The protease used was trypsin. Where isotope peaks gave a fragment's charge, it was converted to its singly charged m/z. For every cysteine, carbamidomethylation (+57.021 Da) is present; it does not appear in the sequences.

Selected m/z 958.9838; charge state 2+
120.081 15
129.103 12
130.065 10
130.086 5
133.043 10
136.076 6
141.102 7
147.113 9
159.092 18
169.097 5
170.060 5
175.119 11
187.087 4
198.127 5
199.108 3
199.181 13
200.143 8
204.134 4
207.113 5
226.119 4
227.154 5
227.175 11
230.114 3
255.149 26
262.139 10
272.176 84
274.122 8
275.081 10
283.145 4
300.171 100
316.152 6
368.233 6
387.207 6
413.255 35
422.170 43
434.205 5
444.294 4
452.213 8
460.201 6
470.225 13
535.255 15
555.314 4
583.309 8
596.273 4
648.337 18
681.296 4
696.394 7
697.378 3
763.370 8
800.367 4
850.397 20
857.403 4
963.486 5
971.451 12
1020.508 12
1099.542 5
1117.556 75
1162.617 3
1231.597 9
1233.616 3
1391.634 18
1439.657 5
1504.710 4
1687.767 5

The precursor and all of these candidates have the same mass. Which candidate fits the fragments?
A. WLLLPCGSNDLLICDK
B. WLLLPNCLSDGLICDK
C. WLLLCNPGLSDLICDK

C fits best.

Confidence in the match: 0.99
Annotation: 129.103 y1-H2O, 130.086 y1-NH3, 133.043 imm(C(cam)), 147.113 y1, 159.092 imm(W), 199.181 int(LL-CO), 227.175 int(LL), 262.139 y2, 272.176 a2, 274.122 int(LC), 275.081 int(CN), 300.171 b2, 316.152 int(LSD), 387.207 int(LLC), 413.255 b3, 422.170 y3, 470.225 int(PGLSD), 535.255 y4, 583.309 int(PGLSDL), 648.337 y5, 763.370 y6, 850.397 y7, 963.486 y8, 1020.508 y9, 1099.542 y10-H2O, 1117.556 y10, 1231.597 y11, 1391.634 y12, 1504.710 y13